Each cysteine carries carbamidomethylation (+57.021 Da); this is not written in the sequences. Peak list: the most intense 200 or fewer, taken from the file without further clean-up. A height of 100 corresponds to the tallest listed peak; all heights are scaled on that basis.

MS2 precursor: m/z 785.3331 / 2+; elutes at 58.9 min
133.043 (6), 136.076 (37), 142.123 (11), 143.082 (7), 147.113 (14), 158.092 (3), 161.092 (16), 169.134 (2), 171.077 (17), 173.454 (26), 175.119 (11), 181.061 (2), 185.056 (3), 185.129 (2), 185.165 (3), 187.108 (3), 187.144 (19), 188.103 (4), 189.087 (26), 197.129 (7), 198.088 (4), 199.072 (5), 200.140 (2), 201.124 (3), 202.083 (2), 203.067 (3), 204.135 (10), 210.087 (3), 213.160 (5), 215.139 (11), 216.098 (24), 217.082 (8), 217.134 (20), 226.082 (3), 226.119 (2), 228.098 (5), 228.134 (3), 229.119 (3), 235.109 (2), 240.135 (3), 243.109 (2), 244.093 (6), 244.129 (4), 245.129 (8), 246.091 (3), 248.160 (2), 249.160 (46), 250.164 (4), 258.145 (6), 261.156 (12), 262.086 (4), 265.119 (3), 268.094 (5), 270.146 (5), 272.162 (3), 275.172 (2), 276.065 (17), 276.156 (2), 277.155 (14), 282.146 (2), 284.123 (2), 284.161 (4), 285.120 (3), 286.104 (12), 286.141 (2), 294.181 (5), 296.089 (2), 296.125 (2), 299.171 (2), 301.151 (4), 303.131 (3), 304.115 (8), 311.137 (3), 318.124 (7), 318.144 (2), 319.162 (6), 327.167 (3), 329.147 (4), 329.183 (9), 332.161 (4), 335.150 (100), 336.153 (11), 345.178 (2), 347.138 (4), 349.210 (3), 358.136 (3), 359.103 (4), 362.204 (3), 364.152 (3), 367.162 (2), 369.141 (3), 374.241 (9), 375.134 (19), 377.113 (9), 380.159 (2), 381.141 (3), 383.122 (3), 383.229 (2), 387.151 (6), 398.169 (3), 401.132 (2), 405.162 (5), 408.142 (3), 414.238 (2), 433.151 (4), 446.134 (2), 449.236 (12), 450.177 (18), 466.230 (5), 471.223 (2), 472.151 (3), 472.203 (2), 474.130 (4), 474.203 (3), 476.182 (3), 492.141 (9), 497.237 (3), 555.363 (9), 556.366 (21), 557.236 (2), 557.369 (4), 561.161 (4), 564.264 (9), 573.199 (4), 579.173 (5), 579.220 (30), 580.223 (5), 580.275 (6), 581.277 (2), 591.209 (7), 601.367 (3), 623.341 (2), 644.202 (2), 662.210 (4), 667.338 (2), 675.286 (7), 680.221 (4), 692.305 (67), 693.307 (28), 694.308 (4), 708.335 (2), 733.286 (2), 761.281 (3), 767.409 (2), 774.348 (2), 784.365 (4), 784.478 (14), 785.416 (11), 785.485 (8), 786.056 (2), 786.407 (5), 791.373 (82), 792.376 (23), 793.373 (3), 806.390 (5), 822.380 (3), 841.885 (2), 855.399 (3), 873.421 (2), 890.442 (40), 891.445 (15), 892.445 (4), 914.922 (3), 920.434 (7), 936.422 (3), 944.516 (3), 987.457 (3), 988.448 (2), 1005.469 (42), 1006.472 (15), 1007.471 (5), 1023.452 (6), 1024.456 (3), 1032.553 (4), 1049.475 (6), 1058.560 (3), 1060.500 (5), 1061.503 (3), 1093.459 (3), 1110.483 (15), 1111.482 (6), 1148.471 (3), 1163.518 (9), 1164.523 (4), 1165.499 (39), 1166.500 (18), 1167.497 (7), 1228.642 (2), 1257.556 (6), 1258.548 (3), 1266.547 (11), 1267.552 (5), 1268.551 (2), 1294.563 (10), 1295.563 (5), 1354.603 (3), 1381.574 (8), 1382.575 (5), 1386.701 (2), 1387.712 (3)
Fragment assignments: {"175.119": "y1", "335.150": "y2", "450.177": "y3", "579.220": "y4", "692.305": "y5", "791.373": "y6", "890.442": "y7", "1005.469": "y8", "1165.499": "y9", "1266.547": "y10", "1381.574": "y11", "189.087": "b2", "304.115": "b3", "405.162": "b4", "680.221": "b6", "158.092": "y1-NH3", "318.124": "y2-NH3", "433.151": "y3-NH3", "774.348": "y6-NH3", "873.421": "y7-NH3", "987.457": "y8-H2O", "988.448": "y8-NH3", "1148.471": "y9-NH3", "171.077": "b2-H2O", "286.104": "b3-H2O", "387.151": "b4-H2O", "662.210": "b6-H2O", "761.281": "b7-H2O", "161.092": "a2", "185.056": "internal SN[+0.9840]-H2O", "185.165": "internal VL-CO", "199.072": "internal N[+0.9840]T-H2O", "203.067": "internal SN[+0.9840]", "213.160": "internal VL", "217.082": "internal N[+0.9840]T", "262.086": "internal TC", "276.065": "internal CD", "359.103": "internal N[+0.9840]TC-H2O", "375.134": "internal CDV", "377.113": "internal N[+0.9840]TC", "474.203": "internal CDVV", "476.182": "internal TCDV", "492.141": "internal N[+0.9840]TCD", "133.043": "Imm-C(cam)", "336.153": "y2+i", "580.223": "y4+i", "693.307": "y5+i", "694.308": "y5+2i", "792.376": "y6+i", "793.373": "y6+2i", "891.445": "y7+i", "892.445": "y7+2i", "1006.472": "y8+i", "1007.471": "y8+2i", "1166.500": "y9+i", "1167.497": "y9+2i", "1267.552": "y10+i", "1268.551": "y10+2i", "1382.575": "y11+i"}
Peptide matches:
1. TSN[+0.9840]TCDVVLEDCR, probability 0.99
Modified residues: deamidation on N3
Elemental formula: C60H100N18O27S2
Cleavages seen: 11 of 12
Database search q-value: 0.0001
From protein: Acyl-CoA dehydrogenase, C-terminal domain protein (acdA, D5REL3)
Order not fixed by the main ion series: T1-S2

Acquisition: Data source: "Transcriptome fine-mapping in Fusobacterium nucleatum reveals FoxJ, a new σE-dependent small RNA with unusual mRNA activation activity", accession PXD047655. The sample was prepared from Fusobacterium nucleatum subsp. nucleatum ATCC 23726. Recorded for this sample: strain: ATCC 23726; material: cells; genome: NZ_CP028109.1. The digestion used trypsin. Spectra from Orbitrap Fusion, fragmentation method HCD.